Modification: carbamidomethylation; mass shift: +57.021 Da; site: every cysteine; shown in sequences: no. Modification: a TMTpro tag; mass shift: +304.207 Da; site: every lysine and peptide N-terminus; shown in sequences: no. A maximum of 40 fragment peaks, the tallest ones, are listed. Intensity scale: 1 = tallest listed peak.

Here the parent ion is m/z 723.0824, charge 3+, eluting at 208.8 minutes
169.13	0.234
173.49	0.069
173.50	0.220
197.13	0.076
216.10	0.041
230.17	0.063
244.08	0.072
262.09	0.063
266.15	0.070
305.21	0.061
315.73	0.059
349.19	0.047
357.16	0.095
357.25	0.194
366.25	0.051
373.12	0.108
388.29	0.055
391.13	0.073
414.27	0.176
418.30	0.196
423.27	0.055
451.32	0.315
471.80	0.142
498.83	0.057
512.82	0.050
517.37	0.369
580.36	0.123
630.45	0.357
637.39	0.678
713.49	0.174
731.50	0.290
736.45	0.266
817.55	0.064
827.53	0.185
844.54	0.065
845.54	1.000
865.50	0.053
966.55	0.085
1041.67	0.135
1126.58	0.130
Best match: IVLTNPVCTEVGEK
Confidence in the match: 0.99
Mods: only the fixed ones
Calculated monoisotopic mass: 2166.2215 Da
Explained intensity: 79%
Bonds covered: 12 of 13
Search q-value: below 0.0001
Peak annotations:
169.13	0.234 "internal PV-CO"
173.49	0.069 "?"
173.50	0.220 "?"
197.13	0.076 "internal PV"
216.10	0.041 "internal TN"
230.17	0.063 "?"
244.08	0.072 "internal CT-H2O"
262.09	0.063 "internal CT"
266.15	0.070 "?"
305.21	0.061 "cleaved tag"
315.73	0.059 "?"
349.19	0.047 "?"
357.16	0.095 "internal PVC"
357.25	0.194 "?"
366.25	0.051 "?"
373.12	0.108 "internal CTE-H2O"
388.29	0.055 "?"
391.13	0.073 "internal CTE"
414.27	0.176 "?"
418.30	0.196 "b_1"
423.27	0.055 "?"
451.32	0.315 "y_1"
471.80	0.142 "?"
498.83	0.057 "?"
512.82	0.050 "?"
517.37	0.369 "b_2"
580.36	0.123 "y_2"
630.45	0.357 "b_3"
637.39	0.678 "y_3"
713.49	0.174 "b_4-H2O"
731.50	0.290 "b_4"
736.45	0.266 "y_4"
817.55	0.064 "a_5"
827.53	0.185 "b_5-H2O"
844.54	0.065 "?"
845.54	1.000 "b_5"
865.50	0.053 "y_5"
966.55	0.085 "y_6"
1041.67	0.135 "b_7"
1126.58	0.130 "y_7"

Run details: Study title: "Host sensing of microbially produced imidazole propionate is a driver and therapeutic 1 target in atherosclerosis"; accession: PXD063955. In terms of species, the sample is from Mus musculus. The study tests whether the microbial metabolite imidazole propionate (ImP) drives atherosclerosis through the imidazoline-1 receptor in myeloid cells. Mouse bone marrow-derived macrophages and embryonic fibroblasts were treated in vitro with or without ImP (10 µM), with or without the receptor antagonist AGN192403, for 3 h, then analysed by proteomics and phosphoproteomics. Enzyme used for proteolysis: trypsin. Peptides were fragmented with HCD and the spectra were recorded on Orbitrap Fusion.